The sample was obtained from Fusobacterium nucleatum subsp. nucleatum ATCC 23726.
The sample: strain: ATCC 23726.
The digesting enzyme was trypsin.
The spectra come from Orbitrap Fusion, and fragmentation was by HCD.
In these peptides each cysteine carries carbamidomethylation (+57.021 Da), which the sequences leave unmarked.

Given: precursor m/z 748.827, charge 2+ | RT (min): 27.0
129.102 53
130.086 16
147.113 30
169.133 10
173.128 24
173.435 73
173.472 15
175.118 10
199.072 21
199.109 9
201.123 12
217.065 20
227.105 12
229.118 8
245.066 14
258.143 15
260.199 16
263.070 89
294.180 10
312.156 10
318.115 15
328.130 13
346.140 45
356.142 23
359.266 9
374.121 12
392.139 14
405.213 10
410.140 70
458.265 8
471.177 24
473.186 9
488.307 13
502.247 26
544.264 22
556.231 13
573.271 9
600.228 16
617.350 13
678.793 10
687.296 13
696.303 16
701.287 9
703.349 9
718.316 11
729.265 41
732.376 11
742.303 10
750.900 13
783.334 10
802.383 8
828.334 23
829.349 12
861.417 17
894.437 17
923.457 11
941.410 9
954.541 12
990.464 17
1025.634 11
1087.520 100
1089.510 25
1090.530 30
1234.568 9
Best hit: M[Oxidation]DFPEEDEEVLK
Chance of being right: 99%
Intensity explained: 45%; Backbone bonds with an ion: 10 of 11; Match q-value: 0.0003; Source protein: GTPase Der (der, Q8RGV7); Position in protein: 167-178; Organism: Fusobacterium nucleatum; Measured neutral mass: 1495.639 Da; Stretches of unproven order: M1-D2
Annotation:
129.10 y1-H2O
130.09 y1-NH3
147.11 y1
199.07 b2-CH4SO
260.20 y2
263.07 b2
346.14 b3-CH4SO
359.27 y3
374.12 internal-EED
410.14 b3
473.19 internal-DEEV
488.31 y4
544.26 y9++
617.35 y5
732.38 y6
861.42 y7
990.46 y8
1087.52 y9
1234.57 y10